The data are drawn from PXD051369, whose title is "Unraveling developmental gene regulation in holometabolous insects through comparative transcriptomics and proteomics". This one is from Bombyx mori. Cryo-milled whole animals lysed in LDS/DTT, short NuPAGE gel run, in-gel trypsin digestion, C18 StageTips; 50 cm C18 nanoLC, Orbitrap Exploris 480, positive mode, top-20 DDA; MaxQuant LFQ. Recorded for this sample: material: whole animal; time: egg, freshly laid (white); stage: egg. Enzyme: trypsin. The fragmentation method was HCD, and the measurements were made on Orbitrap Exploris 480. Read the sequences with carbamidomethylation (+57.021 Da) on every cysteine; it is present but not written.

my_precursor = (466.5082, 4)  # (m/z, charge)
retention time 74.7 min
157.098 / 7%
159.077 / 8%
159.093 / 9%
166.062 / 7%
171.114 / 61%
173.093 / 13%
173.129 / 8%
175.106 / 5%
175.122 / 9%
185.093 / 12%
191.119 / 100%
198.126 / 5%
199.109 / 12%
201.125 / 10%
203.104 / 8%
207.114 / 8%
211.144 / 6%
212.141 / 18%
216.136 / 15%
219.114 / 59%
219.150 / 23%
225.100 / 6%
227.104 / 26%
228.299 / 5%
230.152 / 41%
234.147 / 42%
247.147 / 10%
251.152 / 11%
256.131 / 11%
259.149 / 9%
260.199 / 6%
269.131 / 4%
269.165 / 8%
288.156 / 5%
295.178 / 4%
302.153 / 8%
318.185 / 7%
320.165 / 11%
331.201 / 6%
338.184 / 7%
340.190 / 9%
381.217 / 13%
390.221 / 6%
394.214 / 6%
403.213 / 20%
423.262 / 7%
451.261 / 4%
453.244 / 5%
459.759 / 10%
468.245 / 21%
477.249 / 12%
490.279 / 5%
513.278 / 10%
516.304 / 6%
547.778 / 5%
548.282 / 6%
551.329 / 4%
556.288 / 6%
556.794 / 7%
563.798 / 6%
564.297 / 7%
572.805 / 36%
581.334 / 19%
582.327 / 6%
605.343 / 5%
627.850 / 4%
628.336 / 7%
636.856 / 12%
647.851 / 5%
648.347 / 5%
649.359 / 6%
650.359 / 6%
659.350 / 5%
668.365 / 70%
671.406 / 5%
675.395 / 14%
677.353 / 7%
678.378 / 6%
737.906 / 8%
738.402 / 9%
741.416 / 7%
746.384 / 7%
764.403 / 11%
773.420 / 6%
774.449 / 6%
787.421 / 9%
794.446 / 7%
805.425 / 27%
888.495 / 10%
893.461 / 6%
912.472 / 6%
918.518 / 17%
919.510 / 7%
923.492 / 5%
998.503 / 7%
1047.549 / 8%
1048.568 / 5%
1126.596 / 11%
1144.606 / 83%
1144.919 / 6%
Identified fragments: y2 at 234.15; y3 at 381.22; y4 at 468.25; y5 at 581.33; y6 at 668.37; y7 at 805.43; y7²⁺ at 403.21; y8 at 918.52; y8²⁺ at 459.76; y9 at 1047.55; y10 at 1144.61; y10²⁺ at 572.81; y11²⁺ at 636.86; y13²⁺ at 737.91; y14²⁺ at 773.42; b2 at 171.11; b3 at 318.19; y2-H2O at 216.14; y5-NH3 at 564.30; y6-H2O at 650.36; y7-H2O at 787.42; y7-H2O²⁺ at 394.21; y10-H2O at 1126.60; y10-H2O²⁺ at 563.80; y11-H2O²⁺ at 627.85; y11-NH3²⁺ at 628.34; y12-H2O²⁺ at 678.38; int. AT at 173.09; int. SL-CO at 173.13; int. TT-H2O at 185.09; int. FA-CO at 191.12; int. PE-CO at 199.11; int. SL at 201.13; int. TT at 203.10; int. TK-H2O at 212.14; int. FA at 219.11; int. VF-CO at 219.15; int. HS at 225.10; int. PE at 227.10; int. TK at 230.15; int. VF at 247.15; int. IH at 251.15; int. SLS at 288.16; int. FAT-H2O at 302.15; int. FAT at 320.17; int. TTK at 331.20; int. IHS at 338.18; int. PEI at 340.19; int. PEIH at 477.25; y13²⁺ isotope at 738.40
Proposed sequence: AVFATTKPEIHSLSFSK
Estimated confidence: 99%
PTMs: none
Calculated monoisotopic mass: 1861.9938 Da
Mass error: +5.3 ppm
Backbone bonds with an ion: 13 of 16
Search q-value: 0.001
Observed mass: 1862.004 Da
Order not shown by the fragments: A1-V2, S16-K17